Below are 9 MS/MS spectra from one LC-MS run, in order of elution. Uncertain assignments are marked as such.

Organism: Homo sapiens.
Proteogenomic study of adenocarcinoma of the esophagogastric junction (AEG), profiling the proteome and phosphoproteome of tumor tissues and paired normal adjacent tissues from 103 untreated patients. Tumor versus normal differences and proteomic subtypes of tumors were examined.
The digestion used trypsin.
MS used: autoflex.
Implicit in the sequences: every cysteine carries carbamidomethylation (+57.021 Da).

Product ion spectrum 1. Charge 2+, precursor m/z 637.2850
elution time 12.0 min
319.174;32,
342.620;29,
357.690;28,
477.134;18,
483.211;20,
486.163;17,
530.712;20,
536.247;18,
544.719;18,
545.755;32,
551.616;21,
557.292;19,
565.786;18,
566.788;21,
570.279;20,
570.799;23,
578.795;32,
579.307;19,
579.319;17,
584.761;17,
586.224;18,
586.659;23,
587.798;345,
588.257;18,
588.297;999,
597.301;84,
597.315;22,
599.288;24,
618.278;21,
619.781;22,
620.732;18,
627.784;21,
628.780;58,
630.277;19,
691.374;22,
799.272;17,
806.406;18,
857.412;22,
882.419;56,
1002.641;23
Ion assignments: y3 +GSR = 319.174; y4 +S[+79.9663] = 486.163; y6-98 = 599.288; b8-98 = 857.412; parent-98^2 = 588.297; parent-17^2 = 628.780
Sequence: LYSGRPNS[+79.9663]GSR - more likely than not, 70%; else LYS[+79.9663]GRPNSGSR - less likely, 15%; else LYSGRPNSGS[+79.9663]R - less likely, 5%
Too few site-determining ions to place the modification firmly.

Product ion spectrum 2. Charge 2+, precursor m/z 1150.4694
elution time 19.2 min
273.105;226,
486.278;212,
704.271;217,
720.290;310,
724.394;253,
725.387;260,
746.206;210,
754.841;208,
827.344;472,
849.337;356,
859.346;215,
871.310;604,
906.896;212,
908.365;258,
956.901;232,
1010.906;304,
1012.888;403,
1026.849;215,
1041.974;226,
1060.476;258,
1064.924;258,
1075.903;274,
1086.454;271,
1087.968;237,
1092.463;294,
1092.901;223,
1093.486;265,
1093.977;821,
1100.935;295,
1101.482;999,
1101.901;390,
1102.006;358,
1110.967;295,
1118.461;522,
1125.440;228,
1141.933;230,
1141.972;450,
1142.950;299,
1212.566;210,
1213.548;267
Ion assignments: b6 = 720.290; b18^2 = 1012.888; y17-98^2 = 906.896; parent-98^2 = 1101.482; parent-17^2 = 1141.972
Sequence: M[+15.9949]LENTDNSSPSTEHS[+79.9663]QGLEK - about even, 40%; else M[+15.9949]LENTDNSS[+79.9663]PSTEHSQGLEK - less likely, 15%
Too few site-determining ions to place the modification firmly.

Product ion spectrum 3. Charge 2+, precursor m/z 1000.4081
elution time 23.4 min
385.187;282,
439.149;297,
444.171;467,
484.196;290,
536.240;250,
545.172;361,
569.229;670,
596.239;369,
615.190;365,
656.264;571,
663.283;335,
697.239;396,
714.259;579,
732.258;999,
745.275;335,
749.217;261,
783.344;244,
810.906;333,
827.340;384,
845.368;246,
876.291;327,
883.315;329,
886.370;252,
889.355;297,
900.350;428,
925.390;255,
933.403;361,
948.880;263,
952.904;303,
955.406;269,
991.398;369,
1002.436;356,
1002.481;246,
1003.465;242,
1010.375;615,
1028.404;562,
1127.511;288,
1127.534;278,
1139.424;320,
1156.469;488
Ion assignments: y5 = 569.229; y6 +S = 656.264; b7 = 732.258; b8 +L = 845.368; y9-17 = 1010.375; b7-18 = 714.259; b8-18 = 827.340; b9-18 = 955.406; parent-18^2 = 991.398
Sequence: SVGDDEELQQNESGTS[+79.9663]PK - about even, 55%

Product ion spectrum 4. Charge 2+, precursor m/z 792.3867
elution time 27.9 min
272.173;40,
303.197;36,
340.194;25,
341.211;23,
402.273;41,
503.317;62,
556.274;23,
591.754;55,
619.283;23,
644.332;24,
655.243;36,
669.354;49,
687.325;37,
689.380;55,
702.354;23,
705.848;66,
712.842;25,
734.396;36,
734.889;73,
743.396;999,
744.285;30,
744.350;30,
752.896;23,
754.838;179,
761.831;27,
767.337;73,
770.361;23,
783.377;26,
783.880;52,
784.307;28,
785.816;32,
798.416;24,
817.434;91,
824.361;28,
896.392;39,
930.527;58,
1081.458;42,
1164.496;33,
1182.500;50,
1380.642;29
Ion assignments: y3 +VGK = 303.197; y4 +V = 402.273; y5 +T = 503.317; y7 +GE = 689.380; y9 +GA = 817.434; y10 +L = 930.527; b7 = 767.337; b8 +G = 824.361; b11 +AGE = 1081.458; b12 +T = 1182.500; b12^2 = 591.754; b14 +VV = 1380.642; b4-98 = 340.194; b6-98 = 556.274; b7-98 = 669.354; b12-18 = 1164.496; parent-98^2 = 743.396; parent-18^2 = 783.377; parent-17^2 = 783.880
Sequence: KAAS[+79.9663]TDLGAGETVVGK - more likely than not, 70%; else KAAST[+79.9663]DLGAGETVVGK - less likely, 25%
Too few site-determining ions to place the modification firmly.

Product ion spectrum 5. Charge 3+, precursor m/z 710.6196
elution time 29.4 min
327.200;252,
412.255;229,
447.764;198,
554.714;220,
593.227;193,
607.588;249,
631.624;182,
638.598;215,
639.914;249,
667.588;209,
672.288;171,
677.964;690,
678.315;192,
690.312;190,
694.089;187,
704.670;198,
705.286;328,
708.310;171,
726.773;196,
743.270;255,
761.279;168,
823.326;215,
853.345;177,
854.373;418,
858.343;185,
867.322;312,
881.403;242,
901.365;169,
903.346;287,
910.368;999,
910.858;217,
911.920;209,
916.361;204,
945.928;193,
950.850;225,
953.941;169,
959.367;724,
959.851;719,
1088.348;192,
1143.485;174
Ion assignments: y12^2 = 726.773; y16^2 = 959.367; y16^3 = 639.914; b3 +LVN = 327.200; b6 +ALS[+79.9663] = 678.315; y13-98^2 = 761.279; y15-98^2 = 853.345; y16-98^2 = 910.368; y16-17^2 = 950.850; parent-98^3 = 677.964
Sequence: LVNALS[+79.9663]EDTGHSSYPS[+79.9663]HR - less likely, 15%; else LVNALS[+79.9663]EDTGHSS[+79.9663]YPSHR - less likely, 10%; else LVNALS[+79.9663]EDTGHS[+79.9663]SYPSHR - less likely, 5%; else LVNALSEDTGHS[+79.9663]SYPS[+79.9663]HR - less likely, 5%
Too few site-determining ions to place the modification firmly.

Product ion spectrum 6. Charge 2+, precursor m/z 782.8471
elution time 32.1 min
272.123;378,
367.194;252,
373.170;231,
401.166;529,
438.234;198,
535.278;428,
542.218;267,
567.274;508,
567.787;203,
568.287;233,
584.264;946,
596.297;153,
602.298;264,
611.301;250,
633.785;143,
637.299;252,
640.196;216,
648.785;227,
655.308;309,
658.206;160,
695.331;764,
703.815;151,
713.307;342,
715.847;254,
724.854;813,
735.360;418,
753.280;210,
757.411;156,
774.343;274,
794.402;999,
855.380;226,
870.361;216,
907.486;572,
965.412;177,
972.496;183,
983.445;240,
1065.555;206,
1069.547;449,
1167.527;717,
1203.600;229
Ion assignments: y3 +YGK = 367.194; y4 +A = 438.234; y5 +E = 567.274; y6 +Q = 695.331; y7 +V = 794.402; y8 +I = 907.486; y10 +GT = 1065.555; y13^2 +SSS[+79.9663] = 703.815; b7 = 658.206; b9 +IV = 870.361; y11-98^2 = 567.787; y12-98^2 = 611.301; b7-18 = 640.196; b8-18 = 753.280; y11-98^2 M+1 = 568.287
Sequence: ASSSS[+79.9663]GTIVQEAYGK - more likely than not, 80%; else ASSS[+79.9663]SGTIVQEAYGK - less likely, 15%
Too few site-determining ions to place the modification firmly.

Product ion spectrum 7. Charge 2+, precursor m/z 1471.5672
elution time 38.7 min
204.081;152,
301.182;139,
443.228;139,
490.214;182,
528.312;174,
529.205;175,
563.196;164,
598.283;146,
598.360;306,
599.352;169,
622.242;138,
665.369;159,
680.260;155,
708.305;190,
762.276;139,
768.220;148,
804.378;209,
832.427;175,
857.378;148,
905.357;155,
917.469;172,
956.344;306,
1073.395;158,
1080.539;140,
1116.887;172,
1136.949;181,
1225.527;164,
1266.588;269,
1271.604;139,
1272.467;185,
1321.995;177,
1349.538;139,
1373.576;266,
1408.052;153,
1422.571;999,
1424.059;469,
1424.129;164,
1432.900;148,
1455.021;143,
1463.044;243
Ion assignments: y3 +PGK = 301.182; y6 +SPL = 598.360; y9 +TMS = 917.469; y10 +Y = 1080.539; b8 = 956.344; b6-98 = 598.283; b22-98^2 = 1272.467; b24-98^2 = 1349.538; parent-98^2 = 1422.571; parent-17^2 = 1463.044
Sequence: GRLDS[+79.9663]SEMDHS[+79.9663]ENEDYTMSSPLPGK - about even, 40%; else GRLDSS[+79.9663]EMDHS[+79.9663]ENEDYTMSSPLPGK - less likely, 35%; else GRLDS[+79.9663]S[+79.9663]EMDHSENEDYTMSSPLPGK - less likely, 5%
Too few site-determining ions to place the modification firmly.

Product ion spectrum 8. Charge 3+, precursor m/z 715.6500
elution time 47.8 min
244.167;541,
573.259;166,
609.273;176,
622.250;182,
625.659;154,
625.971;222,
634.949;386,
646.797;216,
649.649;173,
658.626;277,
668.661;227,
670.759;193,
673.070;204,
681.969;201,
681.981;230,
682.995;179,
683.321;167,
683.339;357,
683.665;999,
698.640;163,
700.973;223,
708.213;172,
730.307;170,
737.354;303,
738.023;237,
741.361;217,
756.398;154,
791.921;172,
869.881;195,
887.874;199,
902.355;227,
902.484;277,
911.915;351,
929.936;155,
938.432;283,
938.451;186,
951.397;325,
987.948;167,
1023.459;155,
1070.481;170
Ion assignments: y2 +PK = 244.167; y7 = 902.484; y14^2 = 869.881; y17^3 +AAY = 681.981; b11^2 = 622.250; b16^2 = 951.397; b11-98^2 = 573.259; b12-98^2 = 646.797; parent-98^3 = 682.995
Sequence: TAAYGHFGRDS[+79.9663]FPWEVPK - about even, 40%; else T[+79.9663]AAYGHFGRDSFPWEVPK - less likely, 20%
Too few site-determining ions to place the modification firmly.

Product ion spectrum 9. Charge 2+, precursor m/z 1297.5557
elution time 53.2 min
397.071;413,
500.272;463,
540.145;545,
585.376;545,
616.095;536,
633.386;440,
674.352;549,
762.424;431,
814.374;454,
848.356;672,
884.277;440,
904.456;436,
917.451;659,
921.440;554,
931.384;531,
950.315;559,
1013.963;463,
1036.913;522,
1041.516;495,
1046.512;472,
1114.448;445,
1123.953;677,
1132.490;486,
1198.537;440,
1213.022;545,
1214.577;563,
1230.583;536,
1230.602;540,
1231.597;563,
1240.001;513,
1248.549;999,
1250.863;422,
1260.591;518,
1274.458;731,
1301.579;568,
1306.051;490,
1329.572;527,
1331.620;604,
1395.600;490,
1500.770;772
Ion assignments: y8 = 917.451; y9 +E = 1046.512; y11 +PS = 1230.602; b8-98 = 884.277; parent-98^2 = 1248.549; y11 M+1 = 1231.597
Sequence: S[+79.9663]FNSDS[+79.9663]PSIIGVPSETQTSPVER - less likely, 20%; else S[+79.9663]FNSDSPS[+79.9663]IIGVPSETQTSPVER - less likely, 15%; else SFNSDS[+79.9663]PS[+79.9663]IIGVPSETQTSPVER - less likely, 10%; else CPQKDHTSTAVGDGS[+79.9663]SGSQPREGR - less likely, 10%